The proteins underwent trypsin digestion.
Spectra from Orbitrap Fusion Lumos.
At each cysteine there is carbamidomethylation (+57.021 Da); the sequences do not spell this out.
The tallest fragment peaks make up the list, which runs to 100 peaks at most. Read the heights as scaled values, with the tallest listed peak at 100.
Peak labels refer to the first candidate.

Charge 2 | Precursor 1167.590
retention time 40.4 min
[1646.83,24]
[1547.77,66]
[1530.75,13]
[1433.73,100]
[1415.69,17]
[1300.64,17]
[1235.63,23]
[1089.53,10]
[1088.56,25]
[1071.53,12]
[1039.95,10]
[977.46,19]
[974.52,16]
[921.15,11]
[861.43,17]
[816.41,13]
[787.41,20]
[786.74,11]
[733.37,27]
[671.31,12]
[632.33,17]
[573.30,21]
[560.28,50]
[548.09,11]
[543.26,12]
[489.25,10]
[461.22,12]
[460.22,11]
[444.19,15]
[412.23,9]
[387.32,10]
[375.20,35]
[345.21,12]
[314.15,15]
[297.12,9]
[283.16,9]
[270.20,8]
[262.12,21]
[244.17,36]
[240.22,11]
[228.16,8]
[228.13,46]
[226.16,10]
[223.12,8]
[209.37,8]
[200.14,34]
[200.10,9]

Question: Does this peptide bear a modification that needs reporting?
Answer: Nope.

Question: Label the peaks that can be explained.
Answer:
* 200.10 = AQ internal
* 200.14 = a2
* 226.16 = y2-H2O
* 228.13 = b2
* 244.17 = y2
* 262.12 = FN internal
* 314.15 = NAQ internal
* 345.21 = y3
* 375.20 = b3
* 460.22 = NPTF internal
* 461.22 = FNAQ internal
* 489.25 = b4
* 543.26 = b5-NH3
* 560.28 = b5
* 573.30 = PTFNL internal
* 632.33 = y6
* 671.31 = b6-NH3
* 733.37 = y7
* 787.41 = b7
* 861.43 = y8
* 974.52 = y9
* 1071.53 = y10-NH3
* 1088.56 = y10
* 1235.63 = y11
* 1433.73 = y13
* 1530.75 = y14-NH3
* 1547.77 = y14
* 1646.83 = y15

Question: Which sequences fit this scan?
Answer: NLFNAQVNPTFNLQTASETPK - 99%

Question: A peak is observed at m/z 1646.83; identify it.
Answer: The signal at m/z 1646.83 corresponds to y15, namely the last 15 residues (VNPTFNLQTASETPK), charge 1+.

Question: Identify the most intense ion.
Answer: Assignment for m/z 1433.73: y13, i.e. the last 13 residues (PTFNLQTASETPK), charge 1+.

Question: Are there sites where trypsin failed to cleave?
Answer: Zero missed sites.